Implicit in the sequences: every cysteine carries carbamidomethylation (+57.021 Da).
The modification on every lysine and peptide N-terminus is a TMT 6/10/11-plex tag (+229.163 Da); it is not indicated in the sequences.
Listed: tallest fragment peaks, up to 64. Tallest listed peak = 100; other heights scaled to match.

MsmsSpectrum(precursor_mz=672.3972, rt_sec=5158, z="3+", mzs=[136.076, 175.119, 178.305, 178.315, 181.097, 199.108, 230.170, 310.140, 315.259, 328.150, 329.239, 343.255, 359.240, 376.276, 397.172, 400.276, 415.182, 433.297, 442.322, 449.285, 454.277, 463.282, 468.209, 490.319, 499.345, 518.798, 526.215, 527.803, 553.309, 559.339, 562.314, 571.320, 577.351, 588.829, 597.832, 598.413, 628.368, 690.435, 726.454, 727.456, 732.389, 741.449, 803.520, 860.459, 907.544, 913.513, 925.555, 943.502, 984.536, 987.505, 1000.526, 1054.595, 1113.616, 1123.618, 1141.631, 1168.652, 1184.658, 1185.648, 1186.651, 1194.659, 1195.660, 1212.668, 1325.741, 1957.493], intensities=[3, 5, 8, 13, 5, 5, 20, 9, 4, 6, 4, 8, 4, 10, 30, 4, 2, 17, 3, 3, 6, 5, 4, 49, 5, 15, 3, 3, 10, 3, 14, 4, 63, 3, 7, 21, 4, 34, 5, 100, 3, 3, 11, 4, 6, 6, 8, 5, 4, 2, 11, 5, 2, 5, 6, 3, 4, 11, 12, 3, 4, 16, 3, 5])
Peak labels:
b5 727.456
y4 577.351
y3 490.319
y5 690.435
b4 598.413
intact tag 230.170
y2 433.297
b10 1212.668
y6 803.520
y1 376.276
int. EPT-H2O 310.140
b7 925.555
b9 1141.631
int. EPT 328.150
b7-H2O 907.544
b9-H2O 1123.618
int. PT 199.108
int. PT-H2O 181.097
b8 1054.595
b3 499.345
b1 329.239
b10-H2O iso1 1195.660
b10-H2O 1194.659
y4-H2O 559.339
b2 442.322
b11 1325.741
int. PTES 415.182
Putative peptide: VIGVEPTESAILSGGK
How sure: 0.99
Also possible: nothing close
Modified residues: only the fixed ones
Chemical formula: C84[13C]8H157N19[15N]2O28
Monoisotopic mass: 2014.1716 Da
Matched intensity: 64%
Backbone bonds with an ion: 14 of 15
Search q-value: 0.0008
Observed mass: 2014.170 Da

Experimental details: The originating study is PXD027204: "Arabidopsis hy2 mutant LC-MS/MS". The material is from Arabidopsis thaliana. Recorded for this sample: strain: Col-4; material: seedlings; genotype: wild type; medium: half-strength Murashige and Skoog, 1% sucrose, agar; fraction: 5. The sample was digested using trypsin. Instrument = Orbitrap Fusion Lumos; fragmentation = HCD.